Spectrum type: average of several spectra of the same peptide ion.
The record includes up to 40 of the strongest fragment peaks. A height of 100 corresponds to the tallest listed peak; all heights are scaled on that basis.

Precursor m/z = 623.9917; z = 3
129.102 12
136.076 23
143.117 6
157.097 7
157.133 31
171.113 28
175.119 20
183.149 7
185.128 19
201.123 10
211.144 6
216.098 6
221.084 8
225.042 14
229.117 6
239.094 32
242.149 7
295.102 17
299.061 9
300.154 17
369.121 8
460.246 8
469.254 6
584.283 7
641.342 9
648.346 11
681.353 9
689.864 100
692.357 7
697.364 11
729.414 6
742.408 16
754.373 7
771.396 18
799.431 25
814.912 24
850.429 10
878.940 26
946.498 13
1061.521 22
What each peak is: y12++ (689.864); b2+ (171.113); y16++ (878.940); y14++ (814.912); Y immonium (136.076); y1+ (175.119); y13++ (771.396); internal ID-CO (201.123); y15++ (850.429); y11++ (641.342); y12-NH3++ (681.353); b3+ (242.149); internal GAS (216.098); internal ID (229.117); a2+ (143.117)
Peptide call: LGASYPSNGGIIDFFRR
Confidence: 90%
Chemical formula: C85H128N24O24; Protein: Inner membrane transport protein YbaT (ybaT, P77400); Organism: Escherichia coli

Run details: The sample derives from Escherichia coli. The fragments were produced by HCD.